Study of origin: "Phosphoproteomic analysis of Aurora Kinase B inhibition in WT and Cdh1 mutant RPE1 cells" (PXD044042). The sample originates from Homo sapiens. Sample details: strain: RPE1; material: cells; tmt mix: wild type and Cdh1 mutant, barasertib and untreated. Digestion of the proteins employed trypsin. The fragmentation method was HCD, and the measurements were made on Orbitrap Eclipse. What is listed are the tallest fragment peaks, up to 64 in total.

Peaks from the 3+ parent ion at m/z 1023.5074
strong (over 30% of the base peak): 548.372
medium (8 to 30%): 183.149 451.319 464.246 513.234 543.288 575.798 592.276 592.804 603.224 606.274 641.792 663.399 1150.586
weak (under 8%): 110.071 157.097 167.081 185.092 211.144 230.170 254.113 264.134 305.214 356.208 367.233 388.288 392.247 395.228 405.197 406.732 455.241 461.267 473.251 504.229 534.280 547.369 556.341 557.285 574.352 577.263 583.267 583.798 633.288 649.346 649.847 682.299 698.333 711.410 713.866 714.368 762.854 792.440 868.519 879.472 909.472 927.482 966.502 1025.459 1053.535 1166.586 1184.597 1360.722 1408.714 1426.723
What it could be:
  (tmtpro)-SS(ph)LHTDWALEPSPLPSSSEDPK(tmtpro) (75%)
  (tmtpro)-S(ph)SLHTDWALEPSPLPSSSEDPK(tmtpro) (25%)
Species: Homo sapiens
Neutral mass: 3067.500 Da
Fragment annotation for the leading candidate: imm. H at 110.071, internal-PS-CO at 157.097, internal-PS-H2O at 167.081, internal-PL-CO at 183.149, internal-PS at 185.092, internal-PL at 211.144, intact tag at 305.214, b4-H3PO4²⁺ at 356.208, b1 at 392.247, internal-PSPL at 395.228, b4²⁺ at 405.197, b5-H3PO4²⁺ at 406.732, y1 at 451.319, b2-H3PO4 at 461.267, b6-H3PO4²⁺ at 464.246, b6-H2O²⁺ at 504.229, b6²⁺ at 513.234, y2 at 548.372, b7-H3PO4²⁺ at 557.285, b3-H3PO4 at 574.352, y8²⁺ at 575.798, b8-H3PO4²⁺ at 592.804, internal-PSSSED at 603.224, b7²⁺ at 606.274, b8²⁺ at 641.792, b9-H3PO4²⁺ at 649.346, b9-H3PO4²⁺+i at 649.847, y3 at 663.399, b9²⁺ at 698.333, b4-H3PO4 at 711.410, b10-H3PO4²⁺ at 713.866, b10-H3PO4²⁺+i at 714.368, b10²⁺ at 762.854, y4 at 792.440, y5 at 879.472, b6-H3PO4 at 927.482, y6 at 966.502, b6 at 1025.459, y7 at 1053.535, y8 at 1150.586, b8-H3PO4 at 1184.597, y10 at 1360.722, b10-H3PO4 at 1426.723